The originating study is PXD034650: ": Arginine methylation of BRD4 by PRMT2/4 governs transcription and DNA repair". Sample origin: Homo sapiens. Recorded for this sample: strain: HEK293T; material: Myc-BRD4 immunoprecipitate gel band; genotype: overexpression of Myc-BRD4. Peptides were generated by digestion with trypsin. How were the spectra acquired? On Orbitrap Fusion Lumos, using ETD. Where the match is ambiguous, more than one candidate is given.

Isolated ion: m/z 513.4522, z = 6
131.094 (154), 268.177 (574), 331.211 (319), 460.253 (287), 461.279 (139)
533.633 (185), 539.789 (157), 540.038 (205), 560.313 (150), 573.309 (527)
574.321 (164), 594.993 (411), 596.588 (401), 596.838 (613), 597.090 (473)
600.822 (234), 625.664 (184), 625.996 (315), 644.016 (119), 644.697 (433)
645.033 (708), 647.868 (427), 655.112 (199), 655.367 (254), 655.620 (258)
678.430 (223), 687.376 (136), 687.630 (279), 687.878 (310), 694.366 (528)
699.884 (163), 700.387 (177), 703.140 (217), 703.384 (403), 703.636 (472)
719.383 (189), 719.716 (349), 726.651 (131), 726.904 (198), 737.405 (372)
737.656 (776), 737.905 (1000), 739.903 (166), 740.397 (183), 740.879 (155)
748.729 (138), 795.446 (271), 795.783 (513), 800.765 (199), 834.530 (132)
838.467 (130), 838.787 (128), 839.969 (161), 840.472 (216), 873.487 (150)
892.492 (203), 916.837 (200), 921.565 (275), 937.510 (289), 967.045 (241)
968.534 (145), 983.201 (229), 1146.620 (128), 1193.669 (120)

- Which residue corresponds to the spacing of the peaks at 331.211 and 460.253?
  It works out to 129.042, which fits glutamate (E) (residue mass 129.043).

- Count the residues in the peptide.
  The peptide has 27 residues.

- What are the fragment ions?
  m/z 131.094: z1
m/z 331.211: z3
m/z 460.253: z4
m/z 694.366: z6
m/z 573.309: z10^2
m/z 699.884: z12^2
m/z 533.633: z14^3
m/z 594.993: z16^3
m/z 644.016: z17^3
m/z 719.383: z19^3
m/z 268.177: c2
m/z 678.430: c6
m/z 834.530: c7
m/z 921.565: c8
m/z 647.868: c11^2
m/z 739.903: c13^2
m/z 839.969: c15^2
m/z 560.313: c15^3
m/z 644.697: c17^3
m/z 1146.620: z10+1
m/z 645.033: c17^3 13C
m/z 700.387: z12^2 13C
m/z 719.716: z19^3 13C
m/z 840.472: c15^2 13C

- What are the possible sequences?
  IHSPIIRSEPFSPSLRPEPPKHPESIK
Confidence: almost certain, 99%

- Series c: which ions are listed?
  c2, c6, c7, c8, c11, c13, c15 and c17.